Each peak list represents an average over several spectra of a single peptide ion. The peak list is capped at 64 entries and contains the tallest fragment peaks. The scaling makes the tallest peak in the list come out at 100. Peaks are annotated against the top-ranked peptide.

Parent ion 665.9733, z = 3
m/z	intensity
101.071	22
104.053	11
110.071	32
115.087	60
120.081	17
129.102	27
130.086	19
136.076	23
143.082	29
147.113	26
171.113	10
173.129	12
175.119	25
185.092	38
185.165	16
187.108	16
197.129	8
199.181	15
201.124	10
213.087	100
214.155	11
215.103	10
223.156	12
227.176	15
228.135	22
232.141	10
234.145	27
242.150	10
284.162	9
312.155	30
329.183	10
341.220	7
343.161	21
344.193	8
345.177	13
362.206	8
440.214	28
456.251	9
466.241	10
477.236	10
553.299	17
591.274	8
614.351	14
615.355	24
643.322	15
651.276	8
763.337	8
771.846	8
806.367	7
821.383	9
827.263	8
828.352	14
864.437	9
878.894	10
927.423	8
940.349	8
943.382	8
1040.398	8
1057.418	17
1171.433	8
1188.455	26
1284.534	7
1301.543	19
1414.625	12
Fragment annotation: y1 (147.113), y2 (234.145), y3 (362.206), y4 (477.236), y5 (591.274), y7 (806.367), y8 (943.382), y9 (1057.418), y10 (1188.455), y11 (1301.543), y11²⁺ (651.276), y12 (1414.625), y13²⁺ (771.846), y14²⁺ (821.383), y15²⁺ (878.894), y16²⁺ (927.423), b2 (143.082), y1-H2O (129.102), y1-NH3 (130.086), y3-H2O (344.193), y3-NH3 (345.177), y9-NH3 (1040.398), y10-NH3 (1171.433), y13-NH3²⁺ (763.337), a2 (115.087), internal PDV (312.155), internal VQL (341.220), internal DVQ (343.161), internal PDVQ (440.214), internal DVQL (456.251), internal PDVQL (553.299), Q immonium (101.071), M immonium (104.053)
Candidate: AAPDVQLLMNDSQNDQSK + a sodium ion in place of a proton (+21.982 Da) (site open)
Certainty: confident
Protein match: D-galactose/methyl-galactoside binding periplasmic protein MglB (mglB, P0AEE5) | Taxon: Escherichia coli

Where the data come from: The sample comes from Escherichia coli. Fragmentation used: HCD.